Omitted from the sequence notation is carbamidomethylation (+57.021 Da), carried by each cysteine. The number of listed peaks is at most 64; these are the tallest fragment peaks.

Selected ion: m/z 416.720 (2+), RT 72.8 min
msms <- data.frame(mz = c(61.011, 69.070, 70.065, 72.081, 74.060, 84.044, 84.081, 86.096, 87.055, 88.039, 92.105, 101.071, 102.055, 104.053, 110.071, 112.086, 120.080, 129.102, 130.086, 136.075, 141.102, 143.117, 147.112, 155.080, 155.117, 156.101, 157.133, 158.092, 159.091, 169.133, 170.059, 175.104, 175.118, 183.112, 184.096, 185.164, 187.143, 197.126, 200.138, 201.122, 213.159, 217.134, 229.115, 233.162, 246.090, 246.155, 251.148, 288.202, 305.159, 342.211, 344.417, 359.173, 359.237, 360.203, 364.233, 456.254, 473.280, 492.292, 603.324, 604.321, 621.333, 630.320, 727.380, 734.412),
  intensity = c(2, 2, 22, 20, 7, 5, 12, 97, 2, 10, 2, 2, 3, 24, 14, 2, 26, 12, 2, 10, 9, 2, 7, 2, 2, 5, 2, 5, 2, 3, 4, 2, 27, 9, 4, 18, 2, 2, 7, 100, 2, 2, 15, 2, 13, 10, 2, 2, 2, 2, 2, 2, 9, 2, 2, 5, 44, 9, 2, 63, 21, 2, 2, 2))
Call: DLMNIAR, near certain, 99%
Monoisotopic mass: 831.4273 Da
Explained intensity: 61%
Cleavages seen: 5 of 6
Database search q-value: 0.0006
From protein: T-complex protein 1 subunit beta (MEDL_12090, A0A8S3QKL6)
Protein positions: 167-173
Peak labels: imm. L/I 86.10, imm. N 87.06, a1 88.04, imm. M 104.05, imm. R-NH3 112.09, y1-NH3 158.09, y1 175.12, a2 201.12, b2 229.12, internal MN 246.09, y2 246.16, y3-NH3 342.21, internal LMN 359.17, y3 359.24, y4-NH3 456.25, y4 473.28, y5 604.32

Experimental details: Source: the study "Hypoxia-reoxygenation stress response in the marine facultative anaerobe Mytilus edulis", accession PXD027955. Derived from Mytilus edulis. Experimental condition: material: digestive gland mitochondria; extract: phosphoprotein enrichment; treatment: hypoxia-reoxygenation (10 min anoxia, 15 min reoxygenation). The protease used was trypsin. Spectrometer: Q Exactive.